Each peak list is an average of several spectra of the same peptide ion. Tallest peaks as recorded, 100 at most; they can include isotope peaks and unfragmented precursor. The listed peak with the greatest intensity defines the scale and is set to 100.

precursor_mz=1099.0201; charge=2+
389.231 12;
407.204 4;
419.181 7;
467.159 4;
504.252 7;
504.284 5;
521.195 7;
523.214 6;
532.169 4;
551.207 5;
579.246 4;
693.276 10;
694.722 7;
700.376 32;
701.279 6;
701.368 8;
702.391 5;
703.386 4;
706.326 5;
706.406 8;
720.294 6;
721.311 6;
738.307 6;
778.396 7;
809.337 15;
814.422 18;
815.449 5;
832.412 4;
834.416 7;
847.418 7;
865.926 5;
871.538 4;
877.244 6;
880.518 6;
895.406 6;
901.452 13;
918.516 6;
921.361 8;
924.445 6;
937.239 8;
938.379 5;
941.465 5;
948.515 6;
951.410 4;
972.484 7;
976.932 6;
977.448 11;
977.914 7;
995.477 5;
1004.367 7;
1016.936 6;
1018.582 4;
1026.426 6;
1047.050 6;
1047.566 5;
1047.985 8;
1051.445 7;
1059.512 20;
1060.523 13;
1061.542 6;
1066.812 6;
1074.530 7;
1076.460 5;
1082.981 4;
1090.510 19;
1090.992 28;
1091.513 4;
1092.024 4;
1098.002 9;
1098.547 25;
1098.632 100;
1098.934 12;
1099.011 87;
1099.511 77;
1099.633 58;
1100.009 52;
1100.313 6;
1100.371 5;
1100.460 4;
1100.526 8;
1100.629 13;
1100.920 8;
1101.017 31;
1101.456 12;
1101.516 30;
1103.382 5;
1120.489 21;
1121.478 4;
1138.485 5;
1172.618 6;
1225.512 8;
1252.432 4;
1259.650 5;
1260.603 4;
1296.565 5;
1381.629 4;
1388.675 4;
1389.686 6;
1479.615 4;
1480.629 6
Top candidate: MIYDTNAESISASNPVDIEK
Assignment confidence: 99%
Modifications: none
Stretches of unproven order: M1-I2, T5-N6, P15-V16, I18-K20
Fragment assignments: [(1099.011, "p^2"), (1099.511, "p^2 M+1"), (1100.009, "p^2 M+2"), (700.376, "y6"), (1120.489, "b10-18"), (1059.512, "y10"), (1090.510, "p-17^2"), (814.422, "y7"), (809.337, "b7"), (901.452, "y8"), (1060.523, "y10 M+1"), (389.231, "y3"), (977.448, "y18^2 M+1"), (1225.512, "b11"), (701.368, "y6 M+1"), (921.361, "b8-17"), (972.484, "y9"), (504.252, "y4"), (895.406, "y17^2"), (976.932, "y18^2"), (1172.618, "y11"), (720.294, "b6-18"), (1480.629, "b14-17"), (738.307, "b6"), (523.214, "b4"), (1061.542, "y10 M+2"), (1389.686, "y13 M+1"), (1296.565, "b12"), (938.379, "b8"), (1259.650, "y12"), (1138.485, "b10"), (1479.615, "b14-18"), (1388.675, "y13"), (1121.478, "b10-17")]

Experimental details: Sampled organism(s): Zea mays. Ions fragmented via CID.